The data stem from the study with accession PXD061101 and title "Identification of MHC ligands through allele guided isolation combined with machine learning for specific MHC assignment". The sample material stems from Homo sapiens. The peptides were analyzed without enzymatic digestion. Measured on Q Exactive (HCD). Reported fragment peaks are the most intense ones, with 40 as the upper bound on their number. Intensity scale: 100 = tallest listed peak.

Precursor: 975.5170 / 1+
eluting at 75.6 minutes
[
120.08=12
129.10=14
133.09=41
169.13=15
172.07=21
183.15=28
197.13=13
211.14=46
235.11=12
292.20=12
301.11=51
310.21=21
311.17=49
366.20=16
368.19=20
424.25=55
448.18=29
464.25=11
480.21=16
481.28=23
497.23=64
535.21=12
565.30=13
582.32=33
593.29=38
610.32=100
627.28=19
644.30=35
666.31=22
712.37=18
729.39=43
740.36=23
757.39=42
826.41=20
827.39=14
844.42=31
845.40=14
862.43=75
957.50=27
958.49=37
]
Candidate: LPVNGEFSL
Certainty: 99%
Calculated mass: 974.5073 Da
Error: +2.5 ppm
Share of listed intensity explained: 88%
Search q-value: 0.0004
From protein: Amyloid-beta precursor protein (APP, P05067)
Protein positions: 607-615
Observed mass: 974.510 Da
Peak assignments:
[
120.08=12 "Imm-F"
129.10=14 "none"
133.09=41 "none"
169.13=15 "internal PV-CO"
172.07=21 "internal NG"
183.15=28 "a(2)"
197.13=13 "internal PV"
211.14=46 "b(2)"
235.11=12 "internal FS"
292.20=12 "none"
301.11=51 "internal NGE"
310.21=21 "b(3)"
311.17=49 "internal PVN"
366.20=16 "y(3)"
368.19=20 "internal PVNG"
424.25=55 "b(4)"
448.18=29 "internal NGEF"
464.25=11 "b(5)-NH3"
480.21=16 "none"
481.28=23 "b(5)"
497.23=64 "internal PVNGE"
535.21=12 "none"
565.30=13 "none"
582.32=33 "a(6)"
593.29=38 "b(6)-NH3"
610.32=100 "b(6)"
627.28=19 "none"
644.30=35 "internal PVNGEF"
666.31=22 "y(6)"
712.37=18 "none"
729.39=43 "a(7)"
740.36=23 "b(7)-NH3"
757.39=42 "b(7)"
826.41=20 "b(8)-H2O"
827.39=14 "b(8)-NH3"
844.42=31 "b(8)"
845.40=14 "y(8)-NH3"
862.43=75 "y(8)"
957.50=27 "precursor-H2O"
958.49=37 "precursor-NH3"
]